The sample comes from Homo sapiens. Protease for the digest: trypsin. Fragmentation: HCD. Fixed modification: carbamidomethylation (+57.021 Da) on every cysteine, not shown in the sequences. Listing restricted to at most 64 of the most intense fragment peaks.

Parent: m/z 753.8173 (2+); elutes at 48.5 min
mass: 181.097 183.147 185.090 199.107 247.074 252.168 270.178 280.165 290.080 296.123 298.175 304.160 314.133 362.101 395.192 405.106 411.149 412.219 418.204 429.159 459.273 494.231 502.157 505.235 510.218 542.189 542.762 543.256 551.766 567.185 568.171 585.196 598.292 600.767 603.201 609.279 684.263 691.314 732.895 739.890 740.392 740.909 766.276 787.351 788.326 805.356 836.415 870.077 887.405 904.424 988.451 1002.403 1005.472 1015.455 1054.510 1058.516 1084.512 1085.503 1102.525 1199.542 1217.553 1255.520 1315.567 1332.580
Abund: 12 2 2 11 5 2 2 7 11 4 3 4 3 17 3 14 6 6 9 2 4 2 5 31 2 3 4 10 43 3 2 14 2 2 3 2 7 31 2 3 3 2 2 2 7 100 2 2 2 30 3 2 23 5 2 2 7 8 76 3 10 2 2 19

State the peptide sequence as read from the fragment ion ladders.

Neutral precursor mass: 1505.620 Da, from m/z 753.8173 at charge 2+.

y ions, from the C-terminus, starting at water plus a proton (19.018):
y2 304.160: +285.142 = perhaps E + R, or V + W (order unknown)
y3 418.204: +114.044 = N
y4 505.235: +87.031 = S
y5 691.314: +186.079 = W
y6 805.356: +114.042 = N
y7 904.424: +99.068 = V
y8 1005.472: +101.048 = T
y9 1102.525: +97.053 = P
y10 1217.553: +115.028 = D
y11 1332.580: +115.027 = D
How far from the last y ion to MH+? 174.05 = a gap consistent with S + S

b ladder from the N-terminus, baseline proton = 1.007:
b2 290.080: +289.073 = perhaps C(+57.02) + E (order unknown)
b3 405.106: +115.026 = D
b4 502.157: +97.051 = P
b5 603.201: +101.044 = T
b? 1002.403: +399.202 = a gap that this step does not resolve

From these steps alone: {174.05}DDPTVNWSN{285.142}.

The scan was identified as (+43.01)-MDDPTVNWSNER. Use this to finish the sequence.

(+43.01)-M accounts for the 174.05 gap (calc. 174.046).
ER accounts for the 285.142 gap (calc. 285.144).
Whole peptide: calculated 1505.621 Da, measured 1505.620.

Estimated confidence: 0.99
Peak assignments:
ion	m/z
y6	805.356
y9	1102.525
y9 2+	551.766
y4	505.235
y5	691.314
y7	904.424
y8	1005.472
y11	1332.580
b5-H2O	585.196
b3	405.106
int PT-H2O	181.097
b2	290.080
int PT	199.107
y10	1217.553
y9-NH3 2+	543.256
y3	418.204
y9-NH3	1085.503
y6-NH3	788.326
y9-H2O	1084.512
b6-H2O	684.263
int PTV-H2O	280.165
int PTVN	412.219
b4	502.157
int DPT-H2O	296.123
y2	304.160
y9-H2O 2+	542.762
int DPT	314.133
int PTV	298.175
y8-NH3	988.451
y10-H2O	1199.542
b5	603.201
y6-H2O	787.351
y7-NH3	887.405
y10 2+	609.279
y8-H2O 2+	494.231
y10-NH3 2+	600.767
int DDPT	429.159
b8	1002.403